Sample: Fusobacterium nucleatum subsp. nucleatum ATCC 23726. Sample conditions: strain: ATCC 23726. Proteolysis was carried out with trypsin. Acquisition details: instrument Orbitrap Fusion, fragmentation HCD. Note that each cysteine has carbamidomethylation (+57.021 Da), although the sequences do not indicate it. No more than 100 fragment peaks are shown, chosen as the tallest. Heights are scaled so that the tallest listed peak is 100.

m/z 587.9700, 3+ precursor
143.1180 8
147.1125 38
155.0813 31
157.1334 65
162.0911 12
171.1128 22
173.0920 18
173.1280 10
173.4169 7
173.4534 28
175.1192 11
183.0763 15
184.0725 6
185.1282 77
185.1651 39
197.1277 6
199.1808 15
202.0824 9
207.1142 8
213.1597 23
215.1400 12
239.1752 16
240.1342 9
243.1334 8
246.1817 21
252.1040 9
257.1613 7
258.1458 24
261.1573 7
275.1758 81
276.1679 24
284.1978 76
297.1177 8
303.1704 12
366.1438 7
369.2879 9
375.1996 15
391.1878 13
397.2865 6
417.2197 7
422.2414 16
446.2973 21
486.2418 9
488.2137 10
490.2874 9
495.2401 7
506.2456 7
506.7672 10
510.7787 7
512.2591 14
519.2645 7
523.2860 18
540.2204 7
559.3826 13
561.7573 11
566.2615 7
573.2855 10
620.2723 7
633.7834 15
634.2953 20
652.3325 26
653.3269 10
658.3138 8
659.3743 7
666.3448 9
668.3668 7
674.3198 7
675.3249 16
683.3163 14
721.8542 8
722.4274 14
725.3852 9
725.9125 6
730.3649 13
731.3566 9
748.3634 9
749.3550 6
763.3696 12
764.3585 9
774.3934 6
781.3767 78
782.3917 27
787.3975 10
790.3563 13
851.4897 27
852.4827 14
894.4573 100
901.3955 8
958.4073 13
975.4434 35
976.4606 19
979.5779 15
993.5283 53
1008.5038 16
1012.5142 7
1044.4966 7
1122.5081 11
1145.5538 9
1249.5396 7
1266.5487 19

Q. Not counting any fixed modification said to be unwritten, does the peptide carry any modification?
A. The answer is no.

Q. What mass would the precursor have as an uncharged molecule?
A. 1760.888 Da, from (m/z − 1.00728) × 3.

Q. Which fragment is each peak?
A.
ion	m/z
a2	143.1180
y1	147.1125
b2	171.1128
y2	261.1573
b3	284.1978
a4	369.2879
y3	375.1996
b4	397.2865
y8^2	488.2137
y4-NH3	495.2401
y4	512.2591
y9^2	561.7573
y11^2	633.7834
y12-H2O^2	674.3198
y5	675.3249
y12^2	683.3163
y13-NH3^2	731.3566
y14-H2O^2	787.3975
y6	790.3563
y7-NH3	901.3955
y8-NH3	958.4073
y8	975.4434
y9	1122.5081
y11-NH3	1249.5396
y11	1266.5487

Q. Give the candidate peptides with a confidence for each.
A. IGLIVGSFGQDYHNNK (prob. 99%)